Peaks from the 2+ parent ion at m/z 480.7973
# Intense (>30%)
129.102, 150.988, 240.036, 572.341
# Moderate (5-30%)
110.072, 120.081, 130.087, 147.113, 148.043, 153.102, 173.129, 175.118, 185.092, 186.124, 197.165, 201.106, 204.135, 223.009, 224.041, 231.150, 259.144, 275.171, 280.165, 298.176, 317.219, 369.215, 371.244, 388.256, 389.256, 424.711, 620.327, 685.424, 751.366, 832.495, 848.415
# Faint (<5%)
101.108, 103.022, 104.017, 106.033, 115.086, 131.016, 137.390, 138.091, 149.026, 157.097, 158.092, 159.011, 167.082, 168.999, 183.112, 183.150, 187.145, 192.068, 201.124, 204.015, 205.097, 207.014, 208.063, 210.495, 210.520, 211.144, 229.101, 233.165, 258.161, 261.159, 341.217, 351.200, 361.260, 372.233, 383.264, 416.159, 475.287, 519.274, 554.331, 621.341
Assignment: KFLPSIAGK, 99%
PTMs: none; Formula: C46H77N11O11; Precursor mass error: -0.4 ppm; Intensity explained: 50%; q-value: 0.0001; From protein: Polyamine aminopropyltransferase (speE, P70998); Measured neutral mass: 959.580 Da; Residues the ladder does not order: none
Ion assignments:
| m/z | ion |
|---|---|
| 101.11 | a1 |
| 120.08 | immonium F |
| 129.10 | y1-H2O |
| 130.09 | y1-NH3 |
| 147.11 | y1 |
| 186.12 | y2-H2O |
| 204.14 | y2 |
| 258.16 | b2-H2O |
| 259.14 | b2-NH3 |
| 275.17 | y3 |
| 280.17 | internal LPS-H2O |
| 298.18 | internal LPS |
| 361.26 | a3 |
| 369.22 | internal PSIA |
| 371.24 | b3-H2O |
| 388.26 | y4 |
| 389.26 | b3 |
| 475.29 | y5 |
| 554.33 | y6-H2O |
| 572.34 | y6 |
| 685.42 | y7 |
| 832.50 | y8 |

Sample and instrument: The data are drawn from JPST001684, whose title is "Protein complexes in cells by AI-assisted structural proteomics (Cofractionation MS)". The sample was obtained from Bacillus subtilis subsp. subtilis str. 168. Sample conditions: strain: 168. Protease: trypsin. The experiment used Q Exactive as its mass spectrometer.